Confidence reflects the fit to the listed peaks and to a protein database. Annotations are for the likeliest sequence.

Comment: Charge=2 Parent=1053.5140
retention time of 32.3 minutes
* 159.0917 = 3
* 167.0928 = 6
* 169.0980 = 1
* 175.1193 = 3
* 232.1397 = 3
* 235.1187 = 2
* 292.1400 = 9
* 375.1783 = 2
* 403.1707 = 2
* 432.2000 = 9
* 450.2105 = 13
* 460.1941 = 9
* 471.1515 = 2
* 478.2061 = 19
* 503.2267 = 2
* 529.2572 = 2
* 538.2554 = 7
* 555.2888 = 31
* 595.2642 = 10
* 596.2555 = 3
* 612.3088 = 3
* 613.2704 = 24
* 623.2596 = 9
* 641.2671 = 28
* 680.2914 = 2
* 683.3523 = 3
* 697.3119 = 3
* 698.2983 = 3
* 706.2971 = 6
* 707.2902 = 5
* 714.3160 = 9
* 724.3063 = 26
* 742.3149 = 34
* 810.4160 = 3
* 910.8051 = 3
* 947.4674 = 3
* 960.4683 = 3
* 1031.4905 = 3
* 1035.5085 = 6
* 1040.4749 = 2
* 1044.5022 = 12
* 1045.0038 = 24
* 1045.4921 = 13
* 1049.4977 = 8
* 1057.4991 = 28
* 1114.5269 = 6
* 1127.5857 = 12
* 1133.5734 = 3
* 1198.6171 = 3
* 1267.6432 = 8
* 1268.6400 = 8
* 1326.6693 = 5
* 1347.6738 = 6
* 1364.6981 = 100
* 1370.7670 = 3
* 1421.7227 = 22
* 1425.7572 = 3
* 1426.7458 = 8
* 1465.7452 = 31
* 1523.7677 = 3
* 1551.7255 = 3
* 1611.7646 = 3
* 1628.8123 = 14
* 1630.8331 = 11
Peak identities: 175.1193 (y1) | 232.1397 (y2) | 555.2888 (y5) | 683.3523 (y6) | 1057.4991 (y9) | 529.2572 (y9^2) | 1267.6432 (y11) | 1364.6981 (y12) | 1465.7452 (y13) | 1628.8123 (y14) | 478.2061 (b4) | 641.2671 (b5) | 742.3149 (b6) | 1049.4977 (b9) | 1551.7255 (b13) | 538.2554 (y5-17) | 1040.4749 (y9-17) | 1347.6738 (y12-17) | 1611.7646 (y14-17) | 460.1941 (b4-18) | 623.2596 (b5-18) | 724.3063 (b6-18) | 1031.4905 (b9-18) | 450.2105 (a4) | 613.2704 (a5) | 1044.5022 (precursor-18^2) | 1045.0038 (precursor-17^2) | 235.1187 (int PH) | 292.1400 (int GPH) | 503.2267 (int PNYQ) | 1268.6400 (y11+i)
Sequence: [+57.0215]-EGPHYTPPIPNYQPPEGR
Reliability: 0.30
Also possible: EGPH[+57.0215]YTPPIPNYQPPEGR (confidence 0.05)
These differ only in where the modification sits.
Precursor neutral mass: 2105.013 Da

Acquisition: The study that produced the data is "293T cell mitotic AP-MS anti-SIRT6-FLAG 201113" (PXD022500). The sample was prepared from Homo sapiens. Conditions of this sample: strain: HEK293T; material: cells; treatment: paclitaxel (mitotic arrest); time: mitosis; medium: DMEM with 10% fetal bovine serum; extract: anti-FLAG immunoprecipitation, in-gel digest. Peptides were generated by digestion with trypsin. Fragmentation was carried out by HCD, with Q Exactive HF as the instrument.